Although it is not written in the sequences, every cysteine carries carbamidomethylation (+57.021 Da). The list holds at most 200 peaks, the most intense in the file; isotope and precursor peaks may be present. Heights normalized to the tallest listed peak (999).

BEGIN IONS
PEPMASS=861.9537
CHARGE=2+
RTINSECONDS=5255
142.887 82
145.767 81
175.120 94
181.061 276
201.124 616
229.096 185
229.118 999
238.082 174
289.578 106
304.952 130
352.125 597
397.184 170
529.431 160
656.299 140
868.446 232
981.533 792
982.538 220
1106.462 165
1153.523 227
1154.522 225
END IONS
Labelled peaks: 656.299 (y(5)), 868.446 (y(7)), 981.533 (y(8)), 229.118 (b(2)), 201.124 (a(2)), 982.538 (y(8) iso1)
First choice: DLVNNSVLLVENEHK
Assignment confidence: highly likely, 90%
Calculated monoisotopic mass: 1721.8948 Da | Bonds covered: 4 of 14 | Protein match: ATP-dependent protease ATPase subunit HslU (hslU, O25254) | Residues: 104-118 | Organism: Helicobacter pylori | Neutral mass: 1721.893 Da

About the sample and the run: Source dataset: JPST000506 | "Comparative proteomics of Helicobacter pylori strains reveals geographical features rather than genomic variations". The proteins underwent trypsin digestion.